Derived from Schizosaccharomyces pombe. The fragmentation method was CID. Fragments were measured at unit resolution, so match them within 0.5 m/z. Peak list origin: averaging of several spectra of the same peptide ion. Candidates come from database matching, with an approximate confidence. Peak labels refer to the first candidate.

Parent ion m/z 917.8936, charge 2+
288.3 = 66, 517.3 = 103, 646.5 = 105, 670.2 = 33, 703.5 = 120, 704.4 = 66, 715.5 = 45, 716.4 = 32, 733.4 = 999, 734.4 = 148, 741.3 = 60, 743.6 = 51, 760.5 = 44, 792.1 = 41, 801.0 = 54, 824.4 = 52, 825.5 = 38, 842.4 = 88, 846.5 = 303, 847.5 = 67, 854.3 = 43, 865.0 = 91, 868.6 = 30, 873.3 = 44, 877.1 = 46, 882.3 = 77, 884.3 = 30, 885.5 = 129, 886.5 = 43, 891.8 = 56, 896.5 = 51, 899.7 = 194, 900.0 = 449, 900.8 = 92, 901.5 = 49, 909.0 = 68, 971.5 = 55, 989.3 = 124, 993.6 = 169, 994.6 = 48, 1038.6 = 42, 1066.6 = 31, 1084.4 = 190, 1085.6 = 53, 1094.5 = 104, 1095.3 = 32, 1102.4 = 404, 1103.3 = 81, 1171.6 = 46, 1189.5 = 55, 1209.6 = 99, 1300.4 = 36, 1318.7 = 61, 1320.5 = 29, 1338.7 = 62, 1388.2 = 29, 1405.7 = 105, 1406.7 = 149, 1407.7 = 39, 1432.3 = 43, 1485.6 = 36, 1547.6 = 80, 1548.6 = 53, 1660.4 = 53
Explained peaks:
ion	m/z
y2 +IR	288.3
y4 +ND	517.3
y5 +E	646.5
y6 +S	733.4
y7 +I	846.5
y8 +F	993.6
y9 +T	1094.5
y10 +D	1209.6
y11 +E	1338.7
y12 +M(+15.99)	1485.6
y12^2	743.6
y13^2 +D	801.0
y14^2 +Y	882.3
b6	741.3
b7 +T	842.4
b8 +F	989.3
b9 +I	1102.4
b10 +S	1189.5
b11 +E	1318.7
b13 +ND	1547.6
y6-18	715.5
y11-18	1320.5
b7-18	824.4
b8-18	971.5
b9-18	1084.4
b10-18	1171.6
b11-18	1300.4
parent-18^2	909.0
y6+i	734.4
y7+i	847.5
y8+i	994.6
b9-18+i	1085.6
y9+i	1095.3
b9+i	1103.3
b13+i	1548.6
Interpretation: AYDM(+15.99)EDTFISENDIR
Estimated probability: 99%
Modified residues: oxidation on M4 | Molecular formula: C77H115N19O31S | Bonds covered: 12 of 14